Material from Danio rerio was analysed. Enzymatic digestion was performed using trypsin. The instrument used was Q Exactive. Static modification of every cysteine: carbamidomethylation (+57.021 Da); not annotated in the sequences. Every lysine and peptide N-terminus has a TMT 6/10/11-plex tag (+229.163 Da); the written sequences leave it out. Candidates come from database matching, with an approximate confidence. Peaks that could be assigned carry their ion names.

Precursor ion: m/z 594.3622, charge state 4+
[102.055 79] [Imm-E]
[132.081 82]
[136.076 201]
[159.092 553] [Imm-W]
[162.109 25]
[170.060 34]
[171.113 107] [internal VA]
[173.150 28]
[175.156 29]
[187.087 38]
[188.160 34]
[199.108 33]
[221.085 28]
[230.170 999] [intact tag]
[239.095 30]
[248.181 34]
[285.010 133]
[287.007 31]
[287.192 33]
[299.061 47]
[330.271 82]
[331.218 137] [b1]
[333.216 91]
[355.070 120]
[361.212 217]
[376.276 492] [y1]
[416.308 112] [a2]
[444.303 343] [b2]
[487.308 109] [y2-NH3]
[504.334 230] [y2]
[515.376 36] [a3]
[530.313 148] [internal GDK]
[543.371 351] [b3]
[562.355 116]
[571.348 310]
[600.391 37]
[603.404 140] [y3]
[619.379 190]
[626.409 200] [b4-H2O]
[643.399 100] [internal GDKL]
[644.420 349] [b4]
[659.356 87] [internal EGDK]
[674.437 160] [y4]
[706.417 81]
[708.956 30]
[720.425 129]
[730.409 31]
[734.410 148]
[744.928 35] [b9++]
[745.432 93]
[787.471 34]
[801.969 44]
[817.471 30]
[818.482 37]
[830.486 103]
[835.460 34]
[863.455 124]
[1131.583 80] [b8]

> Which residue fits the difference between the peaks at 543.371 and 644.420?
Taking the difference yields 101.049, in agreement with threonine (T), residue mass 101.048.

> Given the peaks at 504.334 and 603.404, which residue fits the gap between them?
The spacing of 99.070 matches valine (V), whose residue mass is 99.068.

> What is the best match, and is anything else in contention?
TLVTWEGDKLVAVQK (confidence 0.99)
Apparently also in the isolation window: MPLYETPTGWK [z=3] - y2 562.355 | b3 571.348 | y3 619.379 | y4 720.425 | b4 734.410 | b5 863.455